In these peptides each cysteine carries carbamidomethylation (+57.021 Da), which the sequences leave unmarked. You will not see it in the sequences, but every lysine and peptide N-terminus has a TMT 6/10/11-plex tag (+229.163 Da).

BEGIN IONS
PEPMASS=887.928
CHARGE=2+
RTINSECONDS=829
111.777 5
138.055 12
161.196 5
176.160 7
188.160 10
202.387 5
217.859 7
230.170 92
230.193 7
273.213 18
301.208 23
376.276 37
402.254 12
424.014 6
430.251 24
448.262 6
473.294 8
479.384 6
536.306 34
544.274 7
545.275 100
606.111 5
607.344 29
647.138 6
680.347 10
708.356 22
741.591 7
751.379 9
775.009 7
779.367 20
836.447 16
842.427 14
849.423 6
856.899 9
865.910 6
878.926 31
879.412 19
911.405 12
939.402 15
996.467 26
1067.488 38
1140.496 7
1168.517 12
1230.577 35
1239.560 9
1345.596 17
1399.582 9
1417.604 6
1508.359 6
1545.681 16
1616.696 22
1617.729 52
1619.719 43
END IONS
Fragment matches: 545.275 = b3; 230.170 = whole tag; 376.276 = y1; 1230.577 = y8; 536.306 = y2; 878.926 = precursor-H2O 2+; 607.344 = y3; 996.467 = y6; 430.251 = b2; 301.208 = b1; 779.367 = b5; 879.412 = precursor-NH3 2+; 273.213 = a1; 1345.596 = y9; 836.447 = y5; 939.402 = b6; 402.254 = a2; 1168.517 = b8; 911.405 = a6; 751.379 = a5; 1239.560 = b9; 1399.582 = b10
Plausible peptides:
* AEDYACQTACK	99%
Monoisotopic mass: 1773.8432 Da
Share of listed intensity explained: 62%
Cleavages seen: 8 of 10
Organism: Gallus gallus
Residues the ladder does not order: Y4-A5, Q7-T8

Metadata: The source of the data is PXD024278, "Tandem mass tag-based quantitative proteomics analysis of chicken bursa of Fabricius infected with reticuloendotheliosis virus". organism=Gallus gallus. Conditions of this sample: strain: specific-pathogen-free chicken; material: bursa of Fabricius; fraction: 5. The enzyme used for digestion was trypsin. Fragmentation: HCD; instrument: Q Exactive Plus.